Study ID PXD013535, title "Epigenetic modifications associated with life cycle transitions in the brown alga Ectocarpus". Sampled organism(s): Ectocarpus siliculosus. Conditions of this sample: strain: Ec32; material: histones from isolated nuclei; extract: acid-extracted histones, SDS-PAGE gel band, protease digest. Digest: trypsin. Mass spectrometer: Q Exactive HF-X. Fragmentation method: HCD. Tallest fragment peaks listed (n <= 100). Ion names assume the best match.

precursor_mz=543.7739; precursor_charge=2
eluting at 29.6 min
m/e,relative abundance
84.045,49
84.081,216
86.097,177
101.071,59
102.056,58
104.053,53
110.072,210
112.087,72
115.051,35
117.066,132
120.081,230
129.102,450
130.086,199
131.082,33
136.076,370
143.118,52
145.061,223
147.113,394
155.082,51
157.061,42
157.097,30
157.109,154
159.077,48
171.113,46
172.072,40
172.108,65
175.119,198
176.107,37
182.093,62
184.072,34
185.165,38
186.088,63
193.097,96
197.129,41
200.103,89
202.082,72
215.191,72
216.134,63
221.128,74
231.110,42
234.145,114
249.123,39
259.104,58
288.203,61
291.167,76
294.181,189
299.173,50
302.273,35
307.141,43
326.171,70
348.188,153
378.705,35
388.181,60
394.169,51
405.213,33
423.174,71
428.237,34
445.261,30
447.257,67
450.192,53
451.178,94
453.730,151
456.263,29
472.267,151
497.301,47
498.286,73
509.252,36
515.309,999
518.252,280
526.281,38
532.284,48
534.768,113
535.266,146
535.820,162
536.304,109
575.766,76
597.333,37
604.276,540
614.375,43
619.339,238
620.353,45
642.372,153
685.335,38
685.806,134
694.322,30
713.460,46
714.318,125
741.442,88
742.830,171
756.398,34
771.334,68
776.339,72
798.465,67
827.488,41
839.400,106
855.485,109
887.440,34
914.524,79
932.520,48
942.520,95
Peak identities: 147.113 = y1 +K, 294.181 = y2 +F, 619.339 = y5 +PVE, 756.398 = y6 +H, 378.705 = y6^2+, 887.440 = y7 +M, 200.103 = b2 +QA, 129.102 = y1-H2O, 130.086 = y1-NH3, 405.213 = y3-H2O, 182.093 = b2-H2O, 450.192 = b4-H2O, 451.178 = b4-NH3, 776.339 = b7-NH3, 388.181 = b7-H2O^2+, 101.071 = a1, 172.108 = a2, 534.768 = precursor-H2O^2+, 535.266 = precursor-NH3^2+, 326.171 = int(PVE), 84.045 = imm(E-H2O), 84.081 = imm(K-NH3), 102.056 = imm(E), 104.053 = imm(M), 110.072 = imm(H), 120.081 = imm(F)
Putative peptide: QAMHPVEFK
Chance of being right: 99%
Chemical formula: C49H75N13O13S
Theoretical neutral mass: 1085.5328 Da
Mass error: +0.4 ppm
Intensity explained: 31%
Protein match: Uncharacterized protein (Esi_0010_0010, D8LBW0)
Protein's organism: Ectocarpus siliculosus
Measured neutral mass: 1085.533 Da
Residues the ladder does not order: Q1-A2, P5-E7